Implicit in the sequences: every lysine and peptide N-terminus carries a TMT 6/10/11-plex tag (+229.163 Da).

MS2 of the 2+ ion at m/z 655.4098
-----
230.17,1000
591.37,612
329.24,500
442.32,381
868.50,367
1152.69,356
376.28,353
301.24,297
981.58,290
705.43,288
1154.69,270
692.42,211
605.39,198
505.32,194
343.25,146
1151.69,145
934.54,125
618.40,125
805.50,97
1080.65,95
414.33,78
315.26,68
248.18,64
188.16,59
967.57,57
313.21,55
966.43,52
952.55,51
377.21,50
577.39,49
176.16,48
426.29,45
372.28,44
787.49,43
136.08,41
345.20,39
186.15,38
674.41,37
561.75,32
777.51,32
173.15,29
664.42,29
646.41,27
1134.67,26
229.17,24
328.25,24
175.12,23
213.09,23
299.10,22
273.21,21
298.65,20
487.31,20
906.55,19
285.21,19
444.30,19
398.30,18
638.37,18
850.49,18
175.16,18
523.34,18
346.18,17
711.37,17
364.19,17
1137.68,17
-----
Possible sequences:
  LVYSIEK (prob. 0.55)
  VIYSLEK (prob. 0.35)
Explained peaks for the first candidate: 136.08 imm(Y), 230.17 cleaved tag, 315.26 a1, 343.25 b1, 346.18 int. YSI-H2O, 364.19 int. YSI, 376.28 y1, 414.33 a2, 442.32 b2, 487.31 y2-H2O, 505.32 y2, 577.39 a3, 605.39 b3, 618.40 y3, 646.41 parent-H2O++, 664.42 a4, 674.41 b4-H2O, 692.42 b4, 705.43 y4, 777.51 a5, 787.49 b5-H2O, 805.50 b5, 850.49 y5-H2O, 868.50 y5, 906.55 a6, 934.54 b6, 967.57 y6

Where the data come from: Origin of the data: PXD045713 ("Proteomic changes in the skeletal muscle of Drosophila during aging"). Species sampled: Drosophila melanogaster. Recorded for this sample: run type: fraction series; strain: w1118; material: thorax (skeletal muscle), male; mixed conditions: age 1 week and 8 weeks; fraction: 6. Proteins were digested with trypsin. Instrument: Orbitrap Fusion, HCD.